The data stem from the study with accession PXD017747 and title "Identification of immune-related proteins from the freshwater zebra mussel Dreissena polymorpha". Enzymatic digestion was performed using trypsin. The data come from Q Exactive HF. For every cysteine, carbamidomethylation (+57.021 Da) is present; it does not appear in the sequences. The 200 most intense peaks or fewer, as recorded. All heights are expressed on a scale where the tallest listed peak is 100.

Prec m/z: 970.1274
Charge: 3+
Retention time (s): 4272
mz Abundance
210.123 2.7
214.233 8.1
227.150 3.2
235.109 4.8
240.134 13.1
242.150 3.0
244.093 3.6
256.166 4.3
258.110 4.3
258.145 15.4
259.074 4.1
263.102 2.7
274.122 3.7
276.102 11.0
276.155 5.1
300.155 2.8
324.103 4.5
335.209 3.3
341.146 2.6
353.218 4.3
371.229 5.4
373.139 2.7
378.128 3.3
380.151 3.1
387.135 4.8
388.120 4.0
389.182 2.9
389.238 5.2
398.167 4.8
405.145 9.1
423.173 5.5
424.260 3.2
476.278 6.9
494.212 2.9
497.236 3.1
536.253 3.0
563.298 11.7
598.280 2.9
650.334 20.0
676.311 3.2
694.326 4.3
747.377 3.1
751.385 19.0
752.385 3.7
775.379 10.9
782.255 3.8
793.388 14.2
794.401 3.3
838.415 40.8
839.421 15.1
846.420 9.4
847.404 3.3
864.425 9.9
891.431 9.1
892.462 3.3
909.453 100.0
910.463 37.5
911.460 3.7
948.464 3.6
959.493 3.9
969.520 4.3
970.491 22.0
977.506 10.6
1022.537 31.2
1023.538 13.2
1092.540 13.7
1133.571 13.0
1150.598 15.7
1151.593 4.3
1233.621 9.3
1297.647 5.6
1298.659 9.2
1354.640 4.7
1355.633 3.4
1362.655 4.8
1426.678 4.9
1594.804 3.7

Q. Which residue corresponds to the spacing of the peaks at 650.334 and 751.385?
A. Between the peaks lies a gap of 101.051, matching threonine (T), for which the residue mass is 101.048.

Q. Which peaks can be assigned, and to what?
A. 276.155: y2, 389.238: y3, 476.278: y4, 563.298: y5, 650.334: y6, 751.385: y7, 838.415: y8, 909.453: y9, 1022.537: y10, 1150.598: y11, 1297.647: y12, 1426.678: y13, 258.145: b2, 371.229: b3, 694.326: b5, 793.388: b6, 864.425: b7, 977.506: b8, 1092.540: b9, 1354.640: b11, 891.431: y9-H2O, 1133.571: y11-NH3, 240.134: b2-H2O, 353.218: b3-H2O, 676.311: b5-H2O, 775.379: b6-H2O, 846.420: b7-H2O, 847.404: b7-NH3, 959.493: b8-H2O, 235.109: internal DF-CO, 242.150: internal QI, 244.093: internal DQ, 258.110: internal QE, 263.102: internal DF, 274.122: internal LC, 276.102: internal M(ox)Q, 300.155: internal ALD, 324.103: internal CY, 378.128: internal DFD, 387.135: internal QEM(ox)-H2O, 405.145: internal QEM(ox), 423.173: internal CYV, 536.253: internal LCYV, 752.385: y7 13C, 839.421: y8 13C, 910.463: y9 13C, 911.460: y9 13C2, 1023.538: y10 13C, 1151.593: y11 13C, 1355.633: b11 13C

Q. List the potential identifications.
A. EKLCYVALDFDQEM(ox)QIASTSSSLEK
Probability correct: 0.99

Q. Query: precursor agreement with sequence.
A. With a calculated m/z of 970.1245, the error comes to +2.9 ppm.

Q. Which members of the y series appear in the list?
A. y2, y3, y4, y5, y6, y7, y8, y9, y10, y11, y12 and y13.

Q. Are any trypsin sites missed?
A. Yes, 1; the enzyme did not cut after K2.